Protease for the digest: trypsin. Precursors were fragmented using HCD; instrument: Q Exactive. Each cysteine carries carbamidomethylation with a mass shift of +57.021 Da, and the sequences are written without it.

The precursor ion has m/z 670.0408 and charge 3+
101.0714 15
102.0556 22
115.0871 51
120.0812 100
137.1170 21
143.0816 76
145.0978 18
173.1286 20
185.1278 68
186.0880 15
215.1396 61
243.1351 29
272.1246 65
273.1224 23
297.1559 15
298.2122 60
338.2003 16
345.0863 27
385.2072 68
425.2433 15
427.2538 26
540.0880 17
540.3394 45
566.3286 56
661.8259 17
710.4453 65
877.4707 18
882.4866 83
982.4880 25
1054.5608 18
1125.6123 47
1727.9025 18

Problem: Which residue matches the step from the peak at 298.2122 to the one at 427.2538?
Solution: Gap of 129.0416 observed, consistent with residue mass 129.0426 for glutamate (E).

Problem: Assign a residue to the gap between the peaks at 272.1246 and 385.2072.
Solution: The gap equals 113.0826 and corresponds to leucine or isoleucine (L/I), which has a residue mass of 113.0841.

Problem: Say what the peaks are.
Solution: y1 (185.13), y2 (298.21), y3 (427.25), y4 (540.34), y6 (710.45), y8 (882.49), y11 (1125.61), b2 (143.08), b3 (272.12), b4 (385.21), a2 (115.09), int AN (186.09), int EL-CO (215.14), int EL (243.14), immonium E (102.06)

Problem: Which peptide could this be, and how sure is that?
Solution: AAELIANSLATAGDGLIELR[+10.0083]
How sure: near certain, 99%
Lower-ranked matches: none

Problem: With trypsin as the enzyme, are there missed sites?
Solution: No site was missed.

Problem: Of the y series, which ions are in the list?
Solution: y1, y2, y3, y4, y6, y8 and y11.

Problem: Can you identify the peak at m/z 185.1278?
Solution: Identity of m/z 185.1278: y1 - the last residue (R), charge 1+.

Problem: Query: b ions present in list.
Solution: b2, b3 and b4.